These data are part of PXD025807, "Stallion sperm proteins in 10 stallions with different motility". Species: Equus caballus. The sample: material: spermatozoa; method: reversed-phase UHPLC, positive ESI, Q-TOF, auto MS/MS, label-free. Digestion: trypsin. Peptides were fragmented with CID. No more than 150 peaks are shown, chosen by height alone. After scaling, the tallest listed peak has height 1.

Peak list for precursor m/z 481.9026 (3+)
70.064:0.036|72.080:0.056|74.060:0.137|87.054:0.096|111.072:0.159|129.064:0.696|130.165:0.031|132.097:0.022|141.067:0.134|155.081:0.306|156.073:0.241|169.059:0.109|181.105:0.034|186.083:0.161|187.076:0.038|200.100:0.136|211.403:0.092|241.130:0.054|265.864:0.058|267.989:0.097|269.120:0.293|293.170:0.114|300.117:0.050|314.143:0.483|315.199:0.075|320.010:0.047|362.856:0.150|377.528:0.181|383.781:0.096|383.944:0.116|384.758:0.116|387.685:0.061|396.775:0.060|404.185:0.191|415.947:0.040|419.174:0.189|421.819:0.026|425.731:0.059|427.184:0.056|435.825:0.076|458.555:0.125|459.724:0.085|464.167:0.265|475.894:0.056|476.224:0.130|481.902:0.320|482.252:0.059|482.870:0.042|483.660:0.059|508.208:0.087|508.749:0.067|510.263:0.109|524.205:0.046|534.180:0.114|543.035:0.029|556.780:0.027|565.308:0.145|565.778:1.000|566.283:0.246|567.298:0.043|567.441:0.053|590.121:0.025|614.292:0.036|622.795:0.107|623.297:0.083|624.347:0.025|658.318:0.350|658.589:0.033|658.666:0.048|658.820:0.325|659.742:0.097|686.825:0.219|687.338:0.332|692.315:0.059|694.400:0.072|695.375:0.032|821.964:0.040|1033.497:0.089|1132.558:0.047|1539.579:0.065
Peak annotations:
mz,ion
70.064,immonium P
74.060,immonium T
87.054,immonium N
129.064,b(2)
200.100,b(3)
300.117,internal-PSD
314.143,b(4)
475.894,p-H2O+++
476.224,p-NH3+++
481.902,p+++
508.208,internal-PSDHA
510.263,y(4)
556.780,y(10)-H2O++
565.778,y(10)++
566.283,y(10)++ M+1
614.292,y(11)-NH3++
622.795,y(11)++
623.297,y(11)++ M+1
658.318,y(12)++
658.820,y(12)++ M+1
686.825,y(13)++
1033.497,y(9)
Interpretation: AGANPSDHAITAYR (prob. 99%)
Error: -3.0 ppm; Measured neutral mass: 1442.686 Da